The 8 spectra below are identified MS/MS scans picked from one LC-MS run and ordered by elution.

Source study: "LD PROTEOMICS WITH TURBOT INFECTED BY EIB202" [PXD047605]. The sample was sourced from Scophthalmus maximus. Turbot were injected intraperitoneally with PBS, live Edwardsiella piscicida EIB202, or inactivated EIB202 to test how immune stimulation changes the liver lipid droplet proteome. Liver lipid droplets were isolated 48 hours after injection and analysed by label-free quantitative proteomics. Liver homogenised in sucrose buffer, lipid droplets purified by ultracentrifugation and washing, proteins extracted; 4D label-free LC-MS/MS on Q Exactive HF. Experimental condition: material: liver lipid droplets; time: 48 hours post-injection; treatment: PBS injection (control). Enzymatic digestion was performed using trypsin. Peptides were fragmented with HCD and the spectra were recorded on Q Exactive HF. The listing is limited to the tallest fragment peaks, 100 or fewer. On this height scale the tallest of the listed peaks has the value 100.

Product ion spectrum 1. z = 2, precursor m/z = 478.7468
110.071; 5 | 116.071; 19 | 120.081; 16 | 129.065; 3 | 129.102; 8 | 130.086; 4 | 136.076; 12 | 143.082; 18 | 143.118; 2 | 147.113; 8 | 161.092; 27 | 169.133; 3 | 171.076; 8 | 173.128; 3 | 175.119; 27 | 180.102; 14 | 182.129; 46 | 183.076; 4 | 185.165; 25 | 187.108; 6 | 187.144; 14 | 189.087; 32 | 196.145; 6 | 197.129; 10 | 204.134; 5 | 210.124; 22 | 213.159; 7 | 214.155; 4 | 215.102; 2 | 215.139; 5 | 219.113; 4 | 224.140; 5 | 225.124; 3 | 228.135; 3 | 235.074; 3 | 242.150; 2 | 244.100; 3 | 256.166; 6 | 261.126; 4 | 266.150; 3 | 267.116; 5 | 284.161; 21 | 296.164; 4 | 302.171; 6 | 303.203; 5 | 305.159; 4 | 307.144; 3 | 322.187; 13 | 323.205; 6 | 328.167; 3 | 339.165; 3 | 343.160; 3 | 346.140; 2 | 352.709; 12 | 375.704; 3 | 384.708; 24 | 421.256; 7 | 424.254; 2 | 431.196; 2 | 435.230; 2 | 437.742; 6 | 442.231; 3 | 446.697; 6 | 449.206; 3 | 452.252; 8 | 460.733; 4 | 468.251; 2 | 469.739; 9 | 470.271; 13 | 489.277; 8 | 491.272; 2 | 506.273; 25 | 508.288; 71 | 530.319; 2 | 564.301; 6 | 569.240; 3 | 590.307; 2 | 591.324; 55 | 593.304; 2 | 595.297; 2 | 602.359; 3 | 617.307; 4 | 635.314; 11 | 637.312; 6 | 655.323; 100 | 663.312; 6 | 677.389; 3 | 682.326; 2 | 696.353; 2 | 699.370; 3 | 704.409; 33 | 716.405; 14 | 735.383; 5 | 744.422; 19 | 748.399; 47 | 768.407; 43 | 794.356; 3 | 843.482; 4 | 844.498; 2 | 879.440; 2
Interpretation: STIM[+15.9949]SVFR [high]
Precursor mass error: -0.7 ppm
Bond coverage: 7 of 7
Labelled peaks:
120.081 F immonium
161.092 a2
171.076 b2-H2O
175.119 y1
187.108 SV internal
187.144 TI-CO internal
189.087 b2
197.129 TI-H2O internal
215.139 TI internal
235.074 M[+15.9949]S internal
261.126 IM[+15.9949] internal
284.161 b3-H2O
296.164 y5-CH4SO^2
302.171 b3
305.159 y2-NH3
322.187 y2
328.167 y5^2
352.709 y6-CH4SO^2
375.704 y6-H2O^2
384.708 y6^2
421.256 y3
431.196 b4-H2O
435.230 y7^2
449.206 b4
469.739 precursor-H2O^2
508.288 y4
591.324 y5-CH4SO
637.312 y5-H2O
655.323 y5
704.409 y6-CH4SO
768.407 y6

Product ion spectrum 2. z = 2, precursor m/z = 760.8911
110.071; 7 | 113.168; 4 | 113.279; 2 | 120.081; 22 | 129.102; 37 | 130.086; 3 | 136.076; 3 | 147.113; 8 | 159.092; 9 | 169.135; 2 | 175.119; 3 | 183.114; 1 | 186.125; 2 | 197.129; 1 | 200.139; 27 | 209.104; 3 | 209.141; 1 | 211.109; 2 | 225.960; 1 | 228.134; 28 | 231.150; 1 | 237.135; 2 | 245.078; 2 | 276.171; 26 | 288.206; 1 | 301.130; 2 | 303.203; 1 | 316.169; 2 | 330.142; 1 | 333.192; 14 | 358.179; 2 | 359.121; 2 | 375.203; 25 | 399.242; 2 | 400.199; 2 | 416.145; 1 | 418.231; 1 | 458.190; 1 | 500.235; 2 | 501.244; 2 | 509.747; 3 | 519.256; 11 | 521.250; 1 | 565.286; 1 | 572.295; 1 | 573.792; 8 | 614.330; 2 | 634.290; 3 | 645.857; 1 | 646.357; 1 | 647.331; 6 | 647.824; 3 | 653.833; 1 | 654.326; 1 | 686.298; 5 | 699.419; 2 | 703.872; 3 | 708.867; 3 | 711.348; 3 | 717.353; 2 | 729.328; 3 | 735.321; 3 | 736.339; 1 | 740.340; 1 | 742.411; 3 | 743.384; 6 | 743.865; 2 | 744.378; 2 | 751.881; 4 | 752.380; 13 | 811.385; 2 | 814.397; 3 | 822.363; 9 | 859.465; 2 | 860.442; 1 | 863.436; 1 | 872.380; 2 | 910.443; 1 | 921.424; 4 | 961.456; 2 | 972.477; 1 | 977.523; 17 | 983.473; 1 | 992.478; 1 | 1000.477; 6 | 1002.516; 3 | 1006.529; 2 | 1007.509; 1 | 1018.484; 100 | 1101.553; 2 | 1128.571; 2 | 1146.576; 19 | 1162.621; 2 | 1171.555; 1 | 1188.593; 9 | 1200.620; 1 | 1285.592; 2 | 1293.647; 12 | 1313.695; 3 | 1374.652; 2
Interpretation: NLFKPVSTDGEWK [high]
Precursor mass error: +0.4 ppm
Bond coverage: 11 of 12
Labelled peaks:
120.081 F immonium
129.102 y1-H2O
130.086 y1-NH3
147.113 y1
159.092 W immonium
169.135 PV-CO internal
197.129 PV internal
200.139 a2
211.109 b2-NH3
228.134 b2
276.171 FK internal
316.169 y2-NH3
333.192 y2
358.179 b3-NH3
375.203 b3
500.235 PVSTD internal
501.244 y4-H2O
509.747 y9^2
519.256 y4
565.286 y10-NH3^2
573.792 y10^2
634.290 y5
647.331 y11^2
699.419 b6
703.872 y12^2
735.321 y6
751.881 precursor-H2O^2
752.380 precursor-NH3^2
822.363 y7
921.424 y8
1000.477 y9-H2O
1002.516 b9
1018.484 y9
1128.571 y10-H2O
1146.576 y10
1171.555 b11-NH3
1188.593 b11
1293.647 y11
1374.652 b12

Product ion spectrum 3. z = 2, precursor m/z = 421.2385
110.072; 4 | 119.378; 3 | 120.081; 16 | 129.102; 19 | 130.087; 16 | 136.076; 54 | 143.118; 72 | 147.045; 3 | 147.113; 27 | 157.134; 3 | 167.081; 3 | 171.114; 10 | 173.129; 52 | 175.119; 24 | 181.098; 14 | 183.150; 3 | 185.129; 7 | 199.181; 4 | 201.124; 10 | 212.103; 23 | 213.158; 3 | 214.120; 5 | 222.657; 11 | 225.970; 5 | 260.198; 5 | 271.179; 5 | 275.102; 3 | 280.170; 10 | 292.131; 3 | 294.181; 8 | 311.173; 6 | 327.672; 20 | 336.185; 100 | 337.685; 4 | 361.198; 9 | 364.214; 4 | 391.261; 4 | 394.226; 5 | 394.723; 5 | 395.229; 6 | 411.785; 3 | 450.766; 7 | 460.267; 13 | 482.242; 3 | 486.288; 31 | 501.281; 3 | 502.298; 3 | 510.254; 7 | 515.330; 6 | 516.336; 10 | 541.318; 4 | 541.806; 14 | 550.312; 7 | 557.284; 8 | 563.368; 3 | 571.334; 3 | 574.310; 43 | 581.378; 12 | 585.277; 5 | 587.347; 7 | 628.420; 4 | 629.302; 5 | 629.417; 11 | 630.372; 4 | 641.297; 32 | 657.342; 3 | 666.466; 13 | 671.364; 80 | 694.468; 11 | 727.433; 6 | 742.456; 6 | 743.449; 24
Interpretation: GIPNVWR [fairly high]
Precursor mass error: +2.2 ppm
Bond coverage: 5 of 6
Labelled peaks:
143.118 a2
171.114 b2
175.119 y1
311.173 PNV internal
327.672 y5-NH3^2
336.185 y5^2
361.198 y2
460.267 y3
557.284 y4-NH3
574.310 y4
671.364 y5

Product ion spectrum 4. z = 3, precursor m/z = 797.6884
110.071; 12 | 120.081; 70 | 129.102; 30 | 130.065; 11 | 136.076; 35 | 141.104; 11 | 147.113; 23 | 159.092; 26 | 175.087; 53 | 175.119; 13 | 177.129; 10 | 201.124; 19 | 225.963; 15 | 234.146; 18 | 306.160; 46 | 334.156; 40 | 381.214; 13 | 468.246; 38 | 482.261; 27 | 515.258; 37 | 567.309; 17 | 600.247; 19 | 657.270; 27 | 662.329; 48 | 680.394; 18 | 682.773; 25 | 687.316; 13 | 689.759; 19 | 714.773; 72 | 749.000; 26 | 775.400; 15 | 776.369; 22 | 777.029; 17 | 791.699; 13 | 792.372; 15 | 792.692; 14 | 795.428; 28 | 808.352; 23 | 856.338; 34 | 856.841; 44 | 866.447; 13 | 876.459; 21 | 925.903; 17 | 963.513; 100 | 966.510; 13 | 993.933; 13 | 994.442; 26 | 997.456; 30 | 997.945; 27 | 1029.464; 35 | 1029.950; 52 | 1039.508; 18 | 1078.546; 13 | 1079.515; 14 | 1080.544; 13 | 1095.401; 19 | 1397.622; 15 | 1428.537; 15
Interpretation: FWAHEHWGM[+15.9949]DDPADIVSFSK [high]
Precursor mass error: +0.3 ppm
Bond coverage: 14 of 19
Labelled peaks:
110.071 H immonium
120.081 F immonium
129.102 y1-H2O
147.113 y1
159.092 W immonium
234.146 y2
306.160 a2
334.156 b2
381.214 y3
468.246 y4
482.261 y9^2
567.309 y5
657.270 b10^2
680.394 y6
714.773 b11^2
791.699 precursor-H2O^3
795.428 y7
808.352 b6
856.338 b14^2
856.841 b14^2 13C
866.447 y8
963.513 y9
993.933 y17^2
994.442 b7
997.456 y18-CH4SO^2
1029.464 y18^2
1078.546 y10
1397.622 y13
1428.537 b11

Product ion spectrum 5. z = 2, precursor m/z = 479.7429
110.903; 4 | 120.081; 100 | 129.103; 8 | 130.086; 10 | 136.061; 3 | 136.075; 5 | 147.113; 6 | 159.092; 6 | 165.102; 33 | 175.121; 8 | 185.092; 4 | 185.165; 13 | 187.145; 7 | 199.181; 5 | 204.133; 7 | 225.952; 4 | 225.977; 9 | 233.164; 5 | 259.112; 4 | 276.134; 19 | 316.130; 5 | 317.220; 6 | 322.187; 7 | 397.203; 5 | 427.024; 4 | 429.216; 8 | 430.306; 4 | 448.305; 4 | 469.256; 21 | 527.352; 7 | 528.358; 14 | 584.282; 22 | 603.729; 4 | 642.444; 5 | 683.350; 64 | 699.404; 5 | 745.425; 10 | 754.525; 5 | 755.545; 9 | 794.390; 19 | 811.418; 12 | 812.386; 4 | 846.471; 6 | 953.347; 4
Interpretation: FQVDFFR [high]
Precursor mass error: +0.4 ppm
Bond coverage: 6 of 6
Labelled peaks:
120.081 F immonium
175.121 y1
259.112 b2-NH3
276.134 b2
322.187 y2
397.203 y6-H2O^2
469.256 y3
584.282 y4
683.350 y5
794.390 y6-NH3
811.418 y6

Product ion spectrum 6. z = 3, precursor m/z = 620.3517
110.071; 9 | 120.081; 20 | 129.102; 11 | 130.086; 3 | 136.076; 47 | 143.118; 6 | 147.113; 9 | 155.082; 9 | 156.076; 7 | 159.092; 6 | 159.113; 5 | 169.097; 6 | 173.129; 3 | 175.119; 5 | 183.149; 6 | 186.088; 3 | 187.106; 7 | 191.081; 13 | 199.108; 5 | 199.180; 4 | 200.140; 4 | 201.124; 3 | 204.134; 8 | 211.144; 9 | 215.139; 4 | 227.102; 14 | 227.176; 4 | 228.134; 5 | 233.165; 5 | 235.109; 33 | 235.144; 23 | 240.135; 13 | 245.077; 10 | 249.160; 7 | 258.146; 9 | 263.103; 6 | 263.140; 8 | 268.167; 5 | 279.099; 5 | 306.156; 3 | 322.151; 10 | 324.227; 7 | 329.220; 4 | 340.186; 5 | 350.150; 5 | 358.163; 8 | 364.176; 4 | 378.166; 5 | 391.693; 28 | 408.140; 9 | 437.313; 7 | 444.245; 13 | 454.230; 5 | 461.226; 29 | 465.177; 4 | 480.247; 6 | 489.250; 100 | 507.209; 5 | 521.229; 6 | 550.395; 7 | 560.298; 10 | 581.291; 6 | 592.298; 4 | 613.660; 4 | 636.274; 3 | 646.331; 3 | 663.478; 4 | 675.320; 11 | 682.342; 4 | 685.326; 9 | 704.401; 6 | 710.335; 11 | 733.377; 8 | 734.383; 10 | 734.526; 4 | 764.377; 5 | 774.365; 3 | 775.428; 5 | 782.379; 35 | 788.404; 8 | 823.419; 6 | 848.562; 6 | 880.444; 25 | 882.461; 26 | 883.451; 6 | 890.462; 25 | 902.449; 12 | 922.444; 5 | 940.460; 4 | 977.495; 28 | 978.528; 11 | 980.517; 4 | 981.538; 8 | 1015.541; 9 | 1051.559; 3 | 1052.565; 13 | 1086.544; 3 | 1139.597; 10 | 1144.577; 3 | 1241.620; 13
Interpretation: LPLLLIANAGTPGAGHTDK [high]
Precursor mass error: +1.1 ppm
Bond coverage: 9 of 18
Labelled peaks:
110.071 H immonium
129.102 y1-H2O
130.086 y1-NH3
147.113 y1
183.149 a2
211.144 b2
324.227 b3
391.693 y8^2
437.313 b4
550.395 b5
663.478 b6
685.326 y7
764.377 y8-H2O
782.379 y8
848.562 b8
922.444 y10-H2O
Looks chimeric with: DFPGIETFEGK [z=2] - y2 204.134, b2 263.103, y4 480.247, y5 581.291, y6 710.335, y7 823.419, y8 880.444, y9 977.495

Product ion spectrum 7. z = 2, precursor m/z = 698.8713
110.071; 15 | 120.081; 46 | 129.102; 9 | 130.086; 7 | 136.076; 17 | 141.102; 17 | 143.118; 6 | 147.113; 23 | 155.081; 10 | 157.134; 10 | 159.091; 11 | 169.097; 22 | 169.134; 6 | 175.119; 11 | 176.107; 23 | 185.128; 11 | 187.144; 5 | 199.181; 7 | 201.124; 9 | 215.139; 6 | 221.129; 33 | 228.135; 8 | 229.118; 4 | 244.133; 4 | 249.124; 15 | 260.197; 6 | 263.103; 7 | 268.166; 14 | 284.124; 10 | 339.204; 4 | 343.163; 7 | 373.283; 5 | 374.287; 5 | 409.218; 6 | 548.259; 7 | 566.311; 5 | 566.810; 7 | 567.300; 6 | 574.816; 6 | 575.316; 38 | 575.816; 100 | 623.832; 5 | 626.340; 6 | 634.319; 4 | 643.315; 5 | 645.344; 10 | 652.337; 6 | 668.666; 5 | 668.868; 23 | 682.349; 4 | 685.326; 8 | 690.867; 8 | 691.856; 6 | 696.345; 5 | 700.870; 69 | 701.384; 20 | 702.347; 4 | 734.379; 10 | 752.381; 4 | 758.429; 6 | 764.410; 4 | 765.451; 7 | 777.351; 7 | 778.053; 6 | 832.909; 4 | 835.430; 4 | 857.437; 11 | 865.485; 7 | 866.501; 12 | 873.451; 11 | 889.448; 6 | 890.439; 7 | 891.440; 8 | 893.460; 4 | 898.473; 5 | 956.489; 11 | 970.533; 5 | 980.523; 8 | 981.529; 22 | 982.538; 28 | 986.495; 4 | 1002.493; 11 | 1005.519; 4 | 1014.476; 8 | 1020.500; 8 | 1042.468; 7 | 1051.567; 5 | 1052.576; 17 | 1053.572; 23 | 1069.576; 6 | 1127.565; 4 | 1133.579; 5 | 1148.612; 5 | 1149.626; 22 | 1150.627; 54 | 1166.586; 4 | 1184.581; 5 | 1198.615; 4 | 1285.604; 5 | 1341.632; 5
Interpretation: FTPADTYLDLIK [high]
Precursor mass error: -0.4 ppm
Bond coverage: 6 of 11
Labelled peaks:
120.081 F immonium
129.102 y1-H2O
130.086 y1-NH3
136.076 Y immonium
147.113 y1
221.129 a2
249.124 b2
260.197 y2
373.283 y3
574.816 y10^2
980.523 y8
1051.567 y9
1148.612 y10

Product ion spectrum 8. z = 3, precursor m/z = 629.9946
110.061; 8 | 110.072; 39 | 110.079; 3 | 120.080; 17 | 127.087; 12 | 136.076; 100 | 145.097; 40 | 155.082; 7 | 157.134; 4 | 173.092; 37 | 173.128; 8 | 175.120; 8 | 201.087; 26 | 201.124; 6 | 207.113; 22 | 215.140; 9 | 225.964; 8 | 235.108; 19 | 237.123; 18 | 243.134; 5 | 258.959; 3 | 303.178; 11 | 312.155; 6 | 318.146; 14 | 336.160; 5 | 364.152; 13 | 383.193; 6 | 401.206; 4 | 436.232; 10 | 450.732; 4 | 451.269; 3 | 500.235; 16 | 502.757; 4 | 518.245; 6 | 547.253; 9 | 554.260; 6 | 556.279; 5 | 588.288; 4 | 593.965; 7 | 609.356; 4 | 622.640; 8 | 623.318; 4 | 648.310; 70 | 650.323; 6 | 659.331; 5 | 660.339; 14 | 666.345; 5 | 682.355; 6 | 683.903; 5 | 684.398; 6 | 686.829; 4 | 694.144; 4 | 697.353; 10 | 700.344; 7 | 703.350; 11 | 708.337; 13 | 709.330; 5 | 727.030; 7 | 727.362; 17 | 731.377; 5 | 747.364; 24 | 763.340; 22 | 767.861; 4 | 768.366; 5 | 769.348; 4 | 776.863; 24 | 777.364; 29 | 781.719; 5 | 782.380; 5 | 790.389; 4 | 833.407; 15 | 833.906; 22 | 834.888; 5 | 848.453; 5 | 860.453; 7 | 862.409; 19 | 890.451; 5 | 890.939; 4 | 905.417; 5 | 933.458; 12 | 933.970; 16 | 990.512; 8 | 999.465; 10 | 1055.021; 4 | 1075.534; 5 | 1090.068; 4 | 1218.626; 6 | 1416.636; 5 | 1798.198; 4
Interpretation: AELGTDLLSQLSLEDQR [fairly high]
Precursor mass error: +1.8 ppm
Bond coverage: 9 of 16
Labelled peaks:
173.092 a2
175.120 y1
201.087 b2
303.178 y2
547.253 y4
660.339 y5
700.344 b7
747.364 y6
860.453 y7
1075.534 y9
Looks chimeric with: ATYAELSILHSDTLHVDPDNFR [z=4] - y3 436.232, y5 648.310, y6 763.340, y7 862.409, y8 999.465